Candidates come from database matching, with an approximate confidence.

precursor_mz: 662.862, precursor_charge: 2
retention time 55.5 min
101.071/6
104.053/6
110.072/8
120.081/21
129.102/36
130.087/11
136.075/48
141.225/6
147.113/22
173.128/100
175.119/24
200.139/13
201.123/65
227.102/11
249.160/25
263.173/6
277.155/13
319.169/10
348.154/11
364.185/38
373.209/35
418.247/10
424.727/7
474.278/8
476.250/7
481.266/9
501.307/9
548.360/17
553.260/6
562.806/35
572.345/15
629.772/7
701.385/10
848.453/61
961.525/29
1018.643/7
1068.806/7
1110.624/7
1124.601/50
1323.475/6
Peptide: TVYLFEAKPEK, near certain
PTMs: none
Intensity explained: 83%
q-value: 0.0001
Order taken from the database: T1-V2, P9-E10
Annotated peaks: 120.081 = imm. F, 129.102 = y1-H2O, 130.087 = y1-NH3, 136.075 = imm. Y, 147.113 = y1, 173.128 = a2, 200.139 = internal-AK, 201.123 = b2, 227.102 = internal-PE, 249.160 = internal-YL-CO, 277.155 = internal-YL, 348.154 = internal-FEA, 364.185 = b3, 373.209 = y3, 424.727 = y7²⁺, 476.250 = internal-FEAK, 481.266 = y8²⁺, 501.307 = y4, 562.806 = y9²⁺, 572.345 = y5, 701.385 = y6, 848.453 = y7, 961.525 = y8, 1124.601 = y9

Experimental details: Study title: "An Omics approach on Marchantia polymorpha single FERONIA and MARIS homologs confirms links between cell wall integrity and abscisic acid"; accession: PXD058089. The sample originates from Marchantia polymorpha. Digestion protease: trypsin. Measured on Q Exactive Plus (HCD).